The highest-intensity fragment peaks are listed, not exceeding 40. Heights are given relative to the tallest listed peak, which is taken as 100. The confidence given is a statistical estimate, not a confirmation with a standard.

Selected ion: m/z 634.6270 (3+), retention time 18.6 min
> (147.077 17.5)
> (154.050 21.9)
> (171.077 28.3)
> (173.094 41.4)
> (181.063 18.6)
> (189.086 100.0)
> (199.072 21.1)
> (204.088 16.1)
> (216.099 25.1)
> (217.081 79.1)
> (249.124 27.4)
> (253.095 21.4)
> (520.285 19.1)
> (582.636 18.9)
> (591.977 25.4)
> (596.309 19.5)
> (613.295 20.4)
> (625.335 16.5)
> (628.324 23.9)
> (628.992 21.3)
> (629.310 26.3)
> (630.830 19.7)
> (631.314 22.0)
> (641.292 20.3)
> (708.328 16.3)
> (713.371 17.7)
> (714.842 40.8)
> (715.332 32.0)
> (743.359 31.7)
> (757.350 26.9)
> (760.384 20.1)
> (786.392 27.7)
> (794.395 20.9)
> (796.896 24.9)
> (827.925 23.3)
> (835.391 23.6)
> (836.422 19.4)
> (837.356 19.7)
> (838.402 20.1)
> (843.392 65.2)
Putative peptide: SESGIFTNTKESSSHHPG (0.90)
Modified residues: none; Calculated mass: 1900.8551 Da; Explained intensity: 35%; Cleavages seen: 5 of 17; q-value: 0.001; Protein match: Fibrinogen alpha chain (FGA, P02671); Measured neutral mass: 1900.859 Da
Fragment matches: y2 (173.094) | a2 (189.086) | b2-H2O (199.072) | b2 (217.081) | b12++ (641.292) | y13++ (714.842) | y8 (837.356) | y16++ (843.392)

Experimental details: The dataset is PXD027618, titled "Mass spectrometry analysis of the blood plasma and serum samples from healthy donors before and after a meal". Sampled organism(s): Homo sapiens. Conditions of this sample: material: blood serum; clinical group: healthy; extract: endogenous peptides (below 10 kDa ultrafiltrate, C18 desalted). These peptides were analyzed without prior protease digestion. Which instrument? Q Exactive HF.